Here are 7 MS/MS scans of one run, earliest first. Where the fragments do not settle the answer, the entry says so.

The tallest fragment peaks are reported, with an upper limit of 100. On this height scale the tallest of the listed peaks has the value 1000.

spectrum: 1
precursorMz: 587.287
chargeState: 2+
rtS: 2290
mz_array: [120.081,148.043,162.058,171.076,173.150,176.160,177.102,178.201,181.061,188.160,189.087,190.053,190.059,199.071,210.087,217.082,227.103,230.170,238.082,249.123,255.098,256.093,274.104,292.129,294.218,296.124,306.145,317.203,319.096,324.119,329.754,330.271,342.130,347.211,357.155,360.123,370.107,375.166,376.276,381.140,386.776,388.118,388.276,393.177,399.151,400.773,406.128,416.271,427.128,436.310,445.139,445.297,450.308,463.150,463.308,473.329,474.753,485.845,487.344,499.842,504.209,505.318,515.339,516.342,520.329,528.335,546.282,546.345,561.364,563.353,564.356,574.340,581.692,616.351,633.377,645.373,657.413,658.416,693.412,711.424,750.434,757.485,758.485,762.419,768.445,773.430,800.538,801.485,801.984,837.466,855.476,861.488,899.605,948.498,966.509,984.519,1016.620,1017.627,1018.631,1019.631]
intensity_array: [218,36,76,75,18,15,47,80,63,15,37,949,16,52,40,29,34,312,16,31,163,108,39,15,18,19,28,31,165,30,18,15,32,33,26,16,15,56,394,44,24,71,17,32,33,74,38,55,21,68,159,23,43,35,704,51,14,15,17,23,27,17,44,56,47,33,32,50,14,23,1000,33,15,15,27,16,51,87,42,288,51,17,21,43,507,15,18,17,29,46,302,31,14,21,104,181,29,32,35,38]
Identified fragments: F immonium at 120.081 | a1 at 162.058 | internal TS-H2O at 171.076 | internal TS at 189.087 | b1 at 190.053 | internal ES-H2O at 199.071 | internal ES at 217.082 | whole tag at 230.170 | internal FT at 249.123 | b2-CH4SO at 255.098 | internal ESG-H2O at 256.093 | internal ESG at 274.104 | internal SGF at 292.129 | internal GFT at 306.145 | b2 at 319.096 | b3-CH4SO at 342.130 | y4-H2O^2 at 347.211 | y1 at 376.276 | b3-H2O at 388.118 | internal SGFT at 393.177 | b4-CH4SO at 399.151 | b3 at 406.128 | b4-H2O at 445.139 | y2-H2O at 445.297 | b4 at 463.150 | y2 at 463.308 | y3-H2O at 546.345 | y3 at 564.356 | y4-H2O at 693.412 | y4 at 711.424 | y5-H2O at 750.434 | y5 at 768.445 | y6-H2O at 837.466 | y6 at 855.476 | y7-H2O at 966.509 | y7 at 984.519
Hits:
1. [Acetyl]-M[Oxidation]ESGFTSK[TMT6plex], 0.99

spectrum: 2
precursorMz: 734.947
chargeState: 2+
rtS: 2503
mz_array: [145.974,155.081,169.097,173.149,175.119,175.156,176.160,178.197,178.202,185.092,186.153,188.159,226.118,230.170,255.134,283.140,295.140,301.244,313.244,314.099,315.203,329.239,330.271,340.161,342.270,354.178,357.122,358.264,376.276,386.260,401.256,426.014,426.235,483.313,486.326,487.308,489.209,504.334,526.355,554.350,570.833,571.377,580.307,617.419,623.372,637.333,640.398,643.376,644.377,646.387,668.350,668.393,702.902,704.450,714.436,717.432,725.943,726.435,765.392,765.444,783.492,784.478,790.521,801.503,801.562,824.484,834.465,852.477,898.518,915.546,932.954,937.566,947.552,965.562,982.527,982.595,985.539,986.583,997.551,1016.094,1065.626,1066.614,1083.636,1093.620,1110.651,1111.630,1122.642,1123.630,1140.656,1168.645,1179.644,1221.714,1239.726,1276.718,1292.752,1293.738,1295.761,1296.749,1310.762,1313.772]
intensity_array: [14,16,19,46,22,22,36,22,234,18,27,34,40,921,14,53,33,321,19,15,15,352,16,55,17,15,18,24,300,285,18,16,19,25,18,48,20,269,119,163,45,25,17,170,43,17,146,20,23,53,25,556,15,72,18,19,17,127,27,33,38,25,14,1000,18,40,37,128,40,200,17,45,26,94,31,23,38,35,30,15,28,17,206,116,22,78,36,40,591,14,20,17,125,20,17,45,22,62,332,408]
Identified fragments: internal GP at 155.081 | internal PA at 169.097 | internal PS at 185.092 | internal GPA at 226.118 | whole tag at 230.170 | internal PAN at 283.140 | a1 at 301.244 | b1 at 329.239 | internal GPAN at 340.161 | a2 at 358.264 | y1 at 376.276 | b2 at 386.260 | y5^2 at 401.256 | internal PSLQ at 426.235 | b3 at 483.313 | y2-H2O at 486.326 | y2-NH3 at 487.308 | y2 at 504.334 | a4 at 526.355 | b4 at 554.350 | y9^2 at 570.833 | internal PANPSL at 580.307 | y3 at 617.419 | a5 at 640.398 | b5 at 668.393 | y4 at 704.450 | precursor-H2O^2 at 725.943 | precursor-NH3^2 at 726.435 | b6 at 765.444 | y5-H2O at 783.492 | y5-NH3 at 784.478 | y5 at 801.503 | a7 at 824.484 | b7-H2O at 834.465 | b7 at 852.477 | y6-NH3 at 898.518 | y6 at 915.546 | a8 at 937.566 | b8-H2O at 947.552 | b8 at 965.562 | y7 at 986.583 | y8-H2O at 1065.626 | y8-NH3 at 1066.614 | y8 at 1083.636 | b9 at 1093.620 | y9-H2O at 1122.642 | y9-NH3 at 1123.630 | y9 at 1140.656
Hits:
1. [TMT6plex]-VGPANPSLQK[TMT6plex], 0.99

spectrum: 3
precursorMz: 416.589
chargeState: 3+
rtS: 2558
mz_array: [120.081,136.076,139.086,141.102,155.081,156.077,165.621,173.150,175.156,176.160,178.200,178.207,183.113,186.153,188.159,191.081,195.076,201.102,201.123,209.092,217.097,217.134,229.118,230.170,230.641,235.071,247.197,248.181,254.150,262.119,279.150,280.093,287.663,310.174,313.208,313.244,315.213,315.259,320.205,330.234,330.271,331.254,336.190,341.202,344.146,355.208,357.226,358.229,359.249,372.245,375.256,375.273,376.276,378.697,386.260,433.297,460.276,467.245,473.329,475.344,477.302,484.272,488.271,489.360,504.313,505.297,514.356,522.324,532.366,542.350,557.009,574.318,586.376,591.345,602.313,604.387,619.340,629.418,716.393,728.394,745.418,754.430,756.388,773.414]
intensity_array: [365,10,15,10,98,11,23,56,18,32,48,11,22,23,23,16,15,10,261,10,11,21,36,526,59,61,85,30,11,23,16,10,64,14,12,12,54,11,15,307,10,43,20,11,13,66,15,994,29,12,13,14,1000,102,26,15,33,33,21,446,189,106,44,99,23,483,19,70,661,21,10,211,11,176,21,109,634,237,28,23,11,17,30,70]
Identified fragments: F immonium at 120.081 | internal PG at 155.081 | whole tag at 230.170 | internal PGV at 254.150 | internal FN at 262.119 | y4^2 at 315.213 | a1 at 330.234 | b1 at 358.229 | y1-NH3 at 359.249 | y1 at 376.276 | y2 at 475.344 | a2 at 477.302 | b2-NH3 at 488.271 | b2 at 505.297 | y3-H2O at 514.356 | y3 at 532.366 | a3 at 591.345 | b3-NH3 at 602.313 | b3 at 619.340 | y4 at 629.418 | b4 at 716.393 | a5 at 745.418 | b5-NH3 at 756.388 | b5 at 773.414
Hits:
1. [TMT6plex]-QFNPGVK[TMT6plex], 0.99

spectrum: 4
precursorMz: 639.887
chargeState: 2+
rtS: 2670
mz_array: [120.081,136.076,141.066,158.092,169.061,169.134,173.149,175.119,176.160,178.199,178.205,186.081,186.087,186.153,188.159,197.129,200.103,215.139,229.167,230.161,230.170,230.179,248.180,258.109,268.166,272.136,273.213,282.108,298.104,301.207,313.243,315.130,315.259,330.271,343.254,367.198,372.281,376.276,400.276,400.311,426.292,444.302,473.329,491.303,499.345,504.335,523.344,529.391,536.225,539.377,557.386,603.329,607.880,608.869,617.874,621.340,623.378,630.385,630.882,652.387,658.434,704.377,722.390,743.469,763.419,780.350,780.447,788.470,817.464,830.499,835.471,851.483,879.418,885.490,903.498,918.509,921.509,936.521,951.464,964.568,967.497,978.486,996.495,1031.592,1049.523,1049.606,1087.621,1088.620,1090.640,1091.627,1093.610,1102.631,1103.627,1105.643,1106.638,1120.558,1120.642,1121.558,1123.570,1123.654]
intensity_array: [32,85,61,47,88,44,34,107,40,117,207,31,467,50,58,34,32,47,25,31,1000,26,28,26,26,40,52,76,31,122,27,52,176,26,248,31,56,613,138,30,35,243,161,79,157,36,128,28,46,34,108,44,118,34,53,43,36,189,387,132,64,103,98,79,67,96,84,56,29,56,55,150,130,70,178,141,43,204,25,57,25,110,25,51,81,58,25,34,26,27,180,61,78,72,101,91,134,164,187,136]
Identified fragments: whole tag at 230.170 | a1 at 315.259 | b1 at 343.254 | y1 at 376.276 | b2-H2O at 426.292 | b2 at 444.302 | y2 at 491.303 | a3 at 529.391 | b3-H2O at 539.377 | b3 at 557.386 | precursor-H2O^2 at 630.882 | y5-H2O at 704.377 | y5 at 722.390 | b6 at 788.470 | y6-H2O at 817.464 | y6 at 835.471 | b7-H2O at 885.490 | b7 at 903.498 | y7-H2O at 918.509 | y7 at 936.521
Hits:
1. [TMT6plex]-LTLGSSDK[TMT6plex], 0.65
2. [TMT6plex]-LLTGSSDK[TMT6plex], 0.05
3. another sequence or form, 0.30
Likely co-fragmented peptide: [TMT6plex]-AVVMISC[Carbamidomethyl]NR (2+, m/z 639.85): y1 at 175.119 | b2 at 400.276 | b3 at 499.345 | y4 at 536.225 | b4 at 630.385 | b5 at 743.469 | y6 at 780.350 | b6 at 830.499 | y7 at 879.418 | y8 at 978.486

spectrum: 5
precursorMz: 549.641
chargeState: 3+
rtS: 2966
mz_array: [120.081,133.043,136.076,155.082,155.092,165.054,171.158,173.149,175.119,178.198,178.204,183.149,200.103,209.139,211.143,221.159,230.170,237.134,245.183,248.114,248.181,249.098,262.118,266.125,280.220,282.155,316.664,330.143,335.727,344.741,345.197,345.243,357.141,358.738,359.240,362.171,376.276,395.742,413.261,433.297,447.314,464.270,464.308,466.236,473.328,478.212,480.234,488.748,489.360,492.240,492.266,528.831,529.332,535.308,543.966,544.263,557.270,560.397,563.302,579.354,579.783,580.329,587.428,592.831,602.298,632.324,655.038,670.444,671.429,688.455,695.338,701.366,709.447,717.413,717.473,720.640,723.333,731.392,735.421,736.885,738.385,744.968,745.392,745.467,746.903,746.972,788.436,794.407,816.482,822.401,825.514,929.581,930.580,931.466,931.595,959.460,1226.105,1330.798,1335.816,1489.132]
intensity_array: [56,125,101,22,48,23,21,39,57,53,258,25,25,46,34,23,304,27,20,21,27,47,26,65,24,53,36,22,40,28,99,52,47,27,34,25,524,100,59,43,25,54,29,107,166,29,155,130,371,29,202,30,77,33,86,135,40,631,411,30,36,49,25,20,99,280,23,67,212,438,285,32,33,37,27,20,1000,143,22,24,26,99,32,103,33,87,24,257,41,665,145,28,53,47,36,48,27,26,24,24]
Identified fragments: F immonium at 120.081 | C(cam) immonium at 133.043 | internal QA at 200.103 | internal VH-CO at 209.139 | whole tag at 230.170 | internal VH at 237.134 | y2^2 at 245.183 | internal HQ at 266.125 | b1 at 345.197 | y1 at 376.276 | y5^2 at 413.261 | a2 at 464.270 | internal FAC[Carbamidomethyl]V at 478.212 | b6^2 at 480.234 | y2 at 489.360 | b2 at 492.266 | a3 at 535.308 | precursor-NH3^3 at 543.966 | b7^2 at 544.263 | y3 at 560.397 | b3 at 563.302 | b8^2 at 579.783 | y4-H2O at 670.444 | y4-NH3 at 671.429 | y4 at 688.455 | a4 at 695.338 | b4 at 723.333 | a5 at 794.407 | b5 at 822.401 | y5 at 825.514 | a6 at 931.466 | b6 at 959.460
Hits:
1. [TMT6plex]-DFAC[Carbamidomethyl]VHQALK[TMT6plex], 0.99

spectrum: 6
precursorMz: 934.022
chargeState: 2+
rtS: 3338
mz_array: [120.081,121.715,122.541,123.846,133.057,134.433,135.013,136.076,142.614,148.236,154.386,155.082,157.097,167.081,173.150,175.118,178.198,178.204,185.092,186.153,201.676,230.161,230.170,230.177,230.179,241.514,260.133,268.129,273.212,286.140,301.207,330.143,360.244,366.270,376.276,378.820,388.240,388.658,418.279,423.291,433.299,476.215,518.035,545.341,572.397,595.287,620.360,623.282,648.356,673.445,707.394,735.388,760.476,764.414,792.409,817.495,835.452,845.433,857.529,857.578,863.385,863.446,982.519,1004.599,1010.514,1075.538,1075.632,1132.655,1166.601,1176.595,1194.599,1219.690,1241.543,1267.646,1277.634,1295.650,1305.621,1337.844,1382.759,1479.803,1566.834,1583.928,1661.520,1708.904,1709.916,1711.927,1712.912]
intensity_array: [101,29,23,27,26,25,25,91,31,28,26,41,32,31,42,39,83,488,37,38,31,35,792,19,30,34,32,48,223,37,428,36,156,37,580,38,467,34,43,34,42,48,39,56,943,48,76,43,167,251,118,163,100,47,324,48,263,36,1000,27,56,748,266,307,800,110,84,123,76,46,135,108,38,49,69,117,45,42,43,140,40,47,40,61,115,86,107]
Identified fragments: F immonium at 120.081 | Y immonium at 136.076 | internal SP-CO at 157.097 | internal SP-H2O at 167.081 | internal SP at 185.092 | whole tag at 230.170 | internal PST-H2O at 268.129 | a1 at 273.212 | internal PST at 286.140 | b1 at 301.207 | a2 at 360.244 | y1 at 376.276 | b2 at 388.240 | internal PYSGA at 476.215 | y3 at 572.397 | a4 at 620.360 | internal PYSGAF at 623.282 | b4 at 648.356 | y4 at 673.445 | a5 at 707.394 | b5 at 735.388 | y5 at 760.476 | a6 at 764.414 | b6 at 792.409 | a7 at 835.452 | b7-H2O at 845.433 | y6 at 857.529 | b7 at 863.446 | a8 at 982.519 | y7 at 1004.599 | b8 at 1010.514 | y8 at 1075.632 | y9 at 1132.655 | a10 at 1166.601 | b10-H2O at 1176.595 | b10 at 1194.599 | y10 at 1219.690 | a11 at 1267.646 | b11-H2O at 1277.634 | b11 at 1295.650 | y11 at 1382.759 | y12 at 1479.803 | y13 at 1566.834
Hits:
1. [TMT6plex]-ASPYSGAFPSTPVK[TMT6plex], 0.99

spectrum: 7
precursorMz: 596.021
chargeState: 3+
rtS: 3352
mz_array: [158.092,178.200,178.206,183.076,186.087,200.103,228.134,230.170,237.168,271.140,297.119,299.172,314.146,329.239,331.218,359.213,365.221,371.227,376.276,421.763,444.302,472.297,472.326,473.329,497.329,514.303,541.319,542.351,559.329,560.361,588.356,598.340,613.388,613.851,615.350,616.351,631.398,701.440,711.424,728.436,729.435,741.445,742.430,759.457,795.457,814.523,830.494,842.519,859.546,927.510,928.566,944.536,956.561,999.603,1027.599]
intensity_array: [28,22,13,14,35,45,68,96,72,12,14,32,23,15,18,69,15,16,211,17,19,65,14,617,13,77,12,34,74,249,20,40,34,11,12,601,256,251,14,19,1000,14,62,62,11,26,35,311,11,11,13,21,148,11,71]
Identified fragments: internal NA-CO at 158.092 | internal NA at 186.087 | internal AQ at 200.103 | internal IN at 228.134 | whole tag at 230.170 | y2^2 at 237.168 | internal AQA at 271.140 | internal INA at 299.172 | internal NAQ at 314.146 | a1 at 331.218 | b1 at 359.213 | y5-H2O^2 at 371.227 | y1 at 376.276 | a2 at 444.302 | b2 at 472.297 | y2 at 473.329 | b3-H2O at 541.319 | y3-H2O at 542.351 | b3 at 559.329 | y3 at 560.361 | a4 at 588.356 | b4-H2O at 598.340 | y4-H2O at 613.388 | b4 at 616.351 | y4 at 631.398 | a5 at 701.440 | b5-H2O at 711.424 | b5 at 729.435 | y5-H2O at 741.445 | y5-NH3 at 742.430 | y5 at 759.457 | a6 at 814.523 | y6 at 830.494 | b6 at 842.519 | y7-NH3 at 927.510 | a7 at 928.566 | y7 at 944.536 | b7 at 956.561 | a8 at 999.603 | b8 at 1027.599
Hits:
1. [TMT6plex]-EISGIINAQASPK[TMT6plex], 0.99

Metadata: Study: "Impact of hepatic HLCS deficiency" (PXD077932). The sample was obtained from Mus musculus. The sample: run type: fraction series; material: liver; genotype: Hlcs floxed; time: 24 h fasted; tmt mix: eGFP-injected control and iCre-injected Hlcs liver knockout; fraction: 8. Enzymatic digestion was performed using trypsin. Fragmentation was carried out by HCD, with Orbitrap Fusion Lumos as the instrument.